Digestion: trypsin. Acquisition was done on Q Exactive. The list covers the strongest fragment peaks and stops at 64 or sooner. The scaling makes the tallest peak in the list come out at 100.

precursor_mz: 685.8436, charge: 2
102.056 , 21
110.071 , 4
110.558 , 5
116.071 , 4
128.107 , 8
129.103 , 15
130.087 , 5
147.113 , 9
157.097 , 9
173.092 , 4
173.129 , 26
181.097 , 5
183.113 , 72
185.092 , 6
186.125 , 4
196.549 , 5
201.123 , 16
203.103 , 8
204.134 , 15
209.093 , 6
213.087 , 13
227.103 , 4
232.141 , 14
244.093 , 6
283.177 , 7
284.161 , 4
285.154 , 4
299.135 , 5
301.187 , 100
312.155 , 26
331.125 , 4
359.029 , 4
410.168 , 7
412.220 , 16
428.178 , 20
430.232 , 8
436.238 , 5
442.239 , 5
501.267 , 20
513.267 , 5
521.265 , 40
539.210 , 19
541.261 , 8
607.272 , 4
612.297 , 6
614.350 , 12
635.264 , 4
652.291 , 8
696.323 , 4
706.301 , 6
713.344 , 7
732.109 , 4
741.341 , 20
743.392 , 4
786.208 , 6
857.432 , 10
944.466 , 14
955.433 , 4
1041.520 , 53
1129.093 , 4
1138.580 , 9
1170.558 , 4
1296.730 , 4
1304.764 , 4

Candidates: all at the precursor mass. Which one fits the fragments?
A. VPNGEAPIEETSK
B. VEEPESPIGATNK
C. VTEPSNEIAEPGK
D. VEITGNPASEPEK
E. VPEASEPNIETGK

Pick C, VTEPSNEIAEPGK. Counting the matched b and y ions gives 1 for A, 1 for B, 13 for C, 1 for D and 2 for E.

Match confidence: 0.99
Fragment ions:
102.056  immonium E
129.103  y1-H2O
130.087  y1-NH3
147.113  y1
157.097  internal-PS-CO
173.129  a2
183.113  b2-H2O
185.092  internal-PS
186.125  y2-H2O
201.123  b2
204.134  y2
209.093  internal-EP-H2O
227.103  internal-EP
244.093  internal-NE
283.177  y3-H2O
284.161  y3-NH3
299.135  internal-PSN
301.187  y3
312.155  b3-H2O
331.125  internal-SNE
412.220  y4-H2O
428.178  internal-EPSN
430.232  y4
501.267  y5
521.265  y10 2+
541.261  internal-PSNEI
612.297  internal-PSNEIA
614.350  y6
743.392  y7
857.432  y8
944.466  y9
1041.520  y10
1170.558  y11